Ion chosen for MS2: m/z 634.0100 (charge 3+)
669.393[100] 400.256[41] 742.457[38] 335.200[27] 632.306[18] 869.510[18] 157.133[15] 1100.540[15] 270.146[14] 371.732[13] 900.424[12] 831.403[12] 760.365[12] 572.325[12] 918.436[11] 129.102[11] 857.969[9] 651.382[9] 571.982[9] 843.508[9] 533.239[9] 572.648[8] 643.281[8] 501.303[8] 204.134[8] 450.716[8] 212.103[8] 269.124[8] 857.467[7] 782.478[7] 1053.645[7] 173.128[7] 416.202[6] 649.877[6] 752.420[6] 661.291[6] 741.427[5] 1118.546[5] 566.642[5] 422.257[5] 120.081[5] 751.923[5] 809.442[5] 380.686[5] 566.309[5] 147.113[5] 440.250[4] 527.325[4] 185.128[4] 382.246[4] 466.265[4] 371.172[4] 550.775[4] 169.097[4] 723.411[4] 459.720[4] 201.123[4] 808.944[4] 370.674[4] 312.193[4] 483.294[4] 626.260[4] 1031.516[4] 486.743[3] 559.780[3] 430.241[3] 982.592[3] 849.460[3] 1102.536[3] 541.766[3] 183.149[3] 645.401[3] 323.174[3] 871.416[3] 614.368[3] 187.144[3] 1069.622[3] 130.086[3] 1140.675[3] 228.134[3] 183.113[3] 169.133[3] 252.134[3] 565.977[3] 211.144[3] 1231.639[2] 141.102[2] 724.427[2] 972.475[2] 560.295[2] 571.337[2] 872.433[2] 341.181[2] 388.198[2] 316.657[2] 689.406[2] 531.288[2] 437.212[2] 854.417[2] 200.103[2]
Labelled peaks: 147.11 [y1 +K], 204.13 [y2 +G], 400.26 [y4 +PV], 501.30 [y5 +T], 669.39 [y7 +PA], 335.20 [y7^2], 782.48 [y8 +L], 869.51 [y9 +S], 982.59 [y10 +L], 1069.62 [y11 +S], 533.24 [b5], 632.31 [b6 +V], 316.66 [b6^2], 760.37 [b7 +Q], 380.69 [b7^2], 831.40 [b8 +A], 416.20 [b8^2], 918.44 [b9 +S], 459.72 [b9^2], 1031.52 [b10 +L], 1118.55 [b11 +S], 559.78 [b11^2], 1231.64 [b12 +L], 129.10 [y1-H2O], 130.09 [y1-NH3], 382.25 [y4-H2O], 483.29 [y5-H2O], 651.38 [y7-H2O], 900.42 [b9-H2O], 450.72 [b9-H2O^2], 1100.54 [b11-H2O], 550.78 [b11-H2O^2], 141.10 [PA-CO internal], 169.10 [PA internal], 173.13 [SL-CO internal], 183.11 [SL-H2O internal], 183.15 [LP-CO internal], 200.10 [QA internal], 201.12 [SL internal], 211.14 [LP internal], 228.13 [VQ internal], 252.13 [PAT-H2O internal], 270.15 [PAT internal], 466.27 [PATPV internal]
First choice: KMDSAVQASLSLPATPVGK
Assignment confidence: very high, 99%
Chemical formula: C82H142N22O27S
Monoisotopic mass: 1899.0135 Da
Explained intensity: 59%
Species: Homo sapiens
Measured neutral mass: 1899.008 Da
Residues whose order the peaks leave open: K1-A5, P13-A14, P16-V17

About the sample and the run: The origin of the sample is Homo sapiens. Fragmented by HCD.